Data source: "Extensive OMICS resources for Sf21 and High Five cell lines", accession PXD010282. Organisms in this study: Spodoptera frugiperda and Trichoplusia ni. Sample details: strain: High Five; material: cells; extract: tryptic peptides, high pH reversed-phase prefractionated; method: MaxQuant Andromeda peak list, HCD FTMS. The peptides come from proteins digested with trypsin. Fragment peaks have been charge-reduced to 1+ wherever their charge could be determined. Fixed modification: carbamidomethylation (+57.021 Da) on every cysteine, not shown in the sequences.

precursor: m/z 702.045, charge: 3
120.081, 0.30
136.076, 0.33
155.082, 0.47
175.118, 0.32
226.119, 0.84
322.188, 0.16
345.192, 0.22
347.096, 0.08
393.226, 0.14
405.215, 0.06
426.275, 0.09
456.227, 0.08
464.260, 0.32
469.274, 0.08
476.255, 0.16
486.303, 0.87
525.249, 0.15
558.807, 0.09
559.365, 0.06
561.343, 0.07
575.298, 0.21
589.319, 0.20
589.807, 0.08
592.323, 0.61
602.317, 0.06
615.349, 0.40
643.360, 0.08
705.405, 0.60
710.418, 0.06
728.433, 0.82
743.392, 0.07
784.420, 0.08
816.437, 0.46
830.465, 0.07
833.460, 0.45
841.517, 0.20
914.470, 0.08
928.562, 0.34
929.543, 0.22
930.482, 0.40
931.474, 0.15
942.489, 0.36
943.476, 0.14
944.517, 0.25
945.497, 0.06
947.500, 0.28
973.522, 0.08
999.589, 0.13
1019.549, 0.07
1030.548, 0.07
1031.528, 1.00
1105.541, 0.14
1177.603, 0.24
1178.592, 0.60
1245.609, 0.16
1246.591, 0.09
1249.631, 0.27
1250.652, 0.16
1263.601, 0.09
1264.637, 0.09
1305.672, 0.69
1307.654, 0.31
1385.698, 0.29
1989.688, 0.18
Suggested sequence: ASQSLRPAMYASLLEPLTR
Reliability: firm, 99%
PTMs: none | Calculated monoisotopic mass: 2103.1147 Da | Share of listed intensity explained: 28% | Bond coverage: 10 of 18 | Protein match: Importin-11 isoform X1 (LOC113503327, A0A7E5WLI0) | Protein's organism: Trichoplusia ni | Neutral mass: 2103.113 Da | Order not fixed by the main ion series: A1-S2, Q3-R6, P7-M9, P16-T18
What each peak is: 136.08 (immonium Y), 175.12 (y1), 469.27 (y4-NH3), 486.30 (y4), 615.35 (y5), 643.36 (b6), 710.42 (y6-H2O), 728.43 (y6), 841.52 (y7), 928.56 (y8), 942.49 (b9), 973.52 (y17++), 999.59 (y9), 1105.54 (b10), 1245.61 (b12-H2O), 1246.59 (b12-NH3), 1263.60 (b12)